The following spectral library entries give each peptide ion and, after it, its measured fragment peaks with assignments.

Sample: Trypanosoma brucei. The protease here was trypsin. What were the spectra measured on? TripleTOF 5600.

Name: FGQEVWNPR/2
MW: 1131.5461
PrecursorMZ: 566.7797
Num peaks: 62
101.072 4 immonium Q
120.081 12 immonium F
159.092 1 immonium W
175.120 1 y1
177.103 1 a2
186.089 2 int(GQ)
205.099 4 b2
222.125 3
240.099 1 int(QE-H2O)
241.083 1
255.146 4 y2-NH3
258.110 4 int(QE)
272.173 25 y2
298.106 2
301.130 1 int(WN)
305.162 3 a3
315.131 5 int(GQE)
333.157 17 b3
334.156 1 b3+i
340.152 1
357.178 2 int(QEV)
369.186 4 y3-NH3
386.215 27 y3
387.212 2 y3+i
397.177 2
399.166 2
414.198 3 int(GQEV)
417.178 2
427.161 1
434.203 3 a4
444.186 2 b4-H2O
445.173 3 b4-NH3
462.198 16 b4
464.735 9 y7^2
484.733 1 y8-NH3^2
493.246 2 y8^2
498.236 2
516.246 5
526.229 3
533.271 6 a5
543.256 2 b5-H2O
544.241 4 b5-NH3
555.266 1 y4-NH3
557.775 4 prec-H2O^2
558.268 9 prec-NH3^2
561.267 17 b5
572.294 100 y4
671.363 57 y5
702.325 1
719.350 1 a6
730.323 1 b6-NH3
747.347 7 b6
782.391 4 y6-H2O
800.406 73 y6
844.361 5 b7-NH3
861.392 7 b7
910.453 15 y7-H2O
911.438 5 y7-NH3
928.465 11 y7
950.446 2
968.459 7 y8-NH3
985.485 32 y8
Match confidence: almost certain

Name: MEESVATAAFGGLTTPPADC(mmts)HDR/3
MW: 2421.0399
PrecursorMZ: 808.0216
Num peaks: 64
233.096 8 a2
261.090 17 b2
298.137 2
381.177 2 int(PPAD)
390.133 11 b3
412.219 3
429.184 2
430.162 5 y7^2
459.151 6 b4-H2O
477.163 7 b4
529.211 4 y9^2
529.279 3
548.233 5 a5
558.220 13 b5-H2O
576.222 19 b5
600.312 2
612.302 2
630.330 4
647.268 5 b6
666.282 3
689.366 3
701.364 3
730.305 3 b7-H2O
748.326 2 b7
762.273 3 y6
782.263 5
801.341 4 b8-H2O
802.028 3 prec-H2O^3
802.354 13 y15^2
840.424 2
859.320 15 y7
872.396 4 b9-H2O
873.437 6
890.388 4 b9
891.420 2
938.361 4 y8-H2O
946.497 2
947.494 5
956.366 23
956.372 100 y8
958.360 2
1057.421 20 y9
1062.520 5
1072.480 3 y21-H2O^2
1133.499 2 b12-H2O
1151.509 5 b12
1158.466 18 y10
1161.587 3
1271.554 2 y11
1328.574 4 y12
1385.587 14 y13
1385.602 2
1448.671 5 b15-H2O
1532.651 6
1532.667 4 y14
1674.740 6 y16
1775.772 10 y17
1828.809 2 b19-H2O
1846.819 23 b19
1945.899 5 y19
2032.931 7 y20
2161.953 14 y21
2291.013 3 y22
2422.044 27 prec
Match confidence: almost certain

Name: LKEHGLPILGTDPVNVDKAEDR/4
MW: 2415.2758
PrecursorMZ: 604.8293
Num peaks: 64
115.087 3
175.120 3 y1
183.151 4 int(LP-CO)
211.144 3 int(LP)
228.135 3
290.148 8 y2
311.171 3 int(PVN)
333.190 3
387.189 3 int(LGTD)
388.729 2
419.191 4 y3
437.213 5 int(EHGL)
490.226 7 y4
503.296 3
504.274 4
504.589 2
525.265 3 int(PVNVD)
565.310 7 b5
593.306 6
618.323 17 y5
650.384 6
651.367 4
662.359 11
678.392 37 b6
678.397 3
699.336 5 y13-H2O^2
718.449 3
733.346 21 y6
746.455 13
751.412 3
752.414 5
775.444 25 b7
791.471 6
832.414 10 y7
852.452 4
853.462 7
860.531 18 a8
870.451 4
888.529 67 b8
929.435 5 y8-NH3
946.457 27
946.460 5 y8
968.473 3
973.614 8 a9
982.505 7
1001.612 37 b9
1045.527 5 y9
1058.629 3
1058.636 5 b10
1125.556 3 y10-NH3
1142.577 23
1142.580 57 y10
1209.146 48
1257.604 16 y11
1275.716 4
1358.652 17 y12
1398.670 4
1415.671 100 y13
1511.749 6 y14-NH3
1528.753 3
1528.760 54 y14
1641.846 4 y15
1738.891 14 y16
2399.264 5
Match confidence: almost certain